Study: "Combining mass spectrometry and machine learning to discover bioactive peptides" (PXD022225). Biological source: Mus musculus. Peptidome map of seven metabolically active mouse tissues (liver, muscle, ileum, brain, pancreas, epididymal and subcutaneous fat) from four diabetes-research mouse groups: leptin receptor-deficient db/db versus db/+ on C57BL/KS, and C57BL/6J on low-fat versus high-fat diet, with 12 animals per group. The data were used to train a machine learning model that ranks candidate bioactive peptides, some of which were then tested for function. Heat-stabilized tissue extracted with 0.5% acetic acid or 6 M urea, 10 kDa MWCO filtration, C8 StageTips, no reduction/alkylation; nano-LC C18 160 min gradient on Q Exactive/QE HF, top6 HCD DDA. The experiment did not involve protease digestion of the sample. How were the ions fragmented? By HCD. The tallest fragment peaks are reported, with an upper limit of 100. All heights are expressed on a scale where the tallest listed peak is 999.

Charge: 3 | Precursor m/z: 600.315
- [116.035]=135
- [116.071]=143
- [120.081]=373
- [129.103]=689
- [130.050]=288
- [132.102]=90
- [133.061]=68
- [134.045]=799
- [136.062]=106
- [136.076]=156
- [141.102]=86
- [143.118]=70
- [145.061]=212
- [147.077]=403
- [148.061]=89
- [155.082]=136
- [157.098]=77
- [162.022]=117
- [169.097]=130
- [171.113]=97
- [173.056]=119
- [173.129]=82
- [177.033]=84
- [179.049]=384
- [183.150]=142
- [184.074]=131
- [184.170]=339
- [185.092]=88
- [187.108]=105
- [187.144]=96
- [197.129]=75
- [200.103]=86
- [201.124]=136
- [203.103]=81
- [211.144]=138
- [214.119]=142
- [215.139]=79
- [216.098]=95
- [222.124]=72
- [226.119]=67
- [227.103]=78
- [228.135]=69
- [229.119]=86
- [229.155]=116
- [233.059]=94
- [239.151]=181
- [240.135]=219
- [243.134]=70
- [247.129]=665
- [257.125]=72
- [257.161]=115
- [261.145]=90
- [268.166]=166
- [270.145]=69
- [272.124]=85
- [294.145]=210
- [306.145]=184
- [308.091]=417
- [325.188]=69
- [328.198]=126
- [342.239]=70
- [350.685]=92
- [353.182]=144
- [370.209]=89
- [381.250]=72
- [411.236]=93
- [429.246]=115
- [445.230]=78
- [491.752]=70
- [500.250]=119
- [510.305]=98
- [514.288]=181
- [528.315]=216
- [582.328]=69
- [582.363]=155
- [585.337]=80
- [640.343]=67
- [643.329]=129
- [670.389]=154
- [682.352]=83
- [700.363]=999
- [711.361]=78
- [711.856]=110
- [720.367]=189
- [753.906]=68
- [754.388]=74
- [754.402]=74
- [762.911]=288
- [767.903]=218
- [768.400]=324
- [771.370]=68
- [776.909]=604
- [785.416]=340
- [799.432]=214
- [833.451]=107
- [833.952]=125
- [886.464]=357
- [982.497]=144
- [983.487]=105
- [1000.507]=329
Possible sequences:
1. KQATVGDVNTDRPGLLD	0.99
Elemental formula: C75H127N23O28
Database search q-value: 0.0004
Protein match: Acyl-CoA-binding protein (Dbi, P31786)
Neutral mass: 1797.923 Da
Fragment matches:
  116.035 y1-H2O
  129.103 internal-VG-CO
  134.045 y1
  143.118 internal-GL-CO
  145.061 internal-GD-CO
  155.082 internal-PG
  157.098 internal-VG
  171.113 internal-GL
  173.056 internal-GD
  173.129 internal-TV-CO
  200.103 internal-QA
  201.124 internal-TV
  214.119 internal-VN
  216.098 internal-NT
  229.119 y2-H2O
  239.151 b2-H2O
  240.135 b2-NH3
  247.129 y2
  257.161 b2
  268.166 internal-PGL
  272.124 internal-VGD
  328.198 b3
  350.685 b7^2+
  381.250 internal-PGLL
  411.236 b4-H2O
  429.246 b4
  491.752 y9-H2O^2+
  510.305 b5-H2O
  514.288 y5
  528.315 b5
  585.337 b6
  643.329 b12^2+
  670.389 y6
  682.352 b7-H2O
  700.363 b7
  711.361 b14-H2O^2+
  711.856 b14-NH3^2+
  720.367 b14^2+
  767.903 b15-H2O^2+
  768.400 b15-H2O^2+ M+1
  776.909 b15^2+
  785.416 y7
  799.432 b8
  833.451 b16^2+
  833.952 b16^2+ M+1
  886.464 y8
  982.497 y9-H2O
  983.487 y9-NH3
  1000.507 y9